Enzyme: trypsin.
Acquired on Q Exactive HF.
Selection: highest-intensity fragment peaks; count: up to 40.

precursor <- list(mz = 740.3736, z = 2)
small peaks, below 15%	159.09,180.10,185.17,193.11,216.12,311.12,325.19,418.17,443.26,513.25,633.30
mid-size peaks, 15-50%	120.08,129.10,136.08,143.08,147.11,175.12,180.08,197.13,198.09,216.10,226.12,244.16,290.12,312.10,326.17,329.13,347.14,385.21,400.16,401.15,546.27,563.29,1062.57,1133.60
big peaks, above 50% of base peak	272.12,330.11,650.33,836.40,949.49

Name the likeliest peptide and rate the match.
QSMALIWSPQYR
How sure: firm, 99%
Not ruled out: nothing close

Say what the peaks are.
836.40 y6+; 949.49 y7+; 650.33 y5+; 330.11 b3-NH3+; 175.12 y1+; 401.15 b4-NH3+; 563.29 y4+; 546.27 y4-NH3+; 400.16 b4-H2O+; 329.13 b3-H2O+; 198.09 b2-H2O+; 216.10 b2+; 347.14 b3+; 1062.57 y8+; 226.12 PQ internal; 290.12 SMA internal; 136.08 imm. Y; 1133.60 y9+; 633.30 y5-NH3+; 513.25 b5-H2O+; 418.17 b4+; 159.09 imm. W

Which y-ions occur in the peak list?
y1, y4, y5, y6, y7, y8 and y9.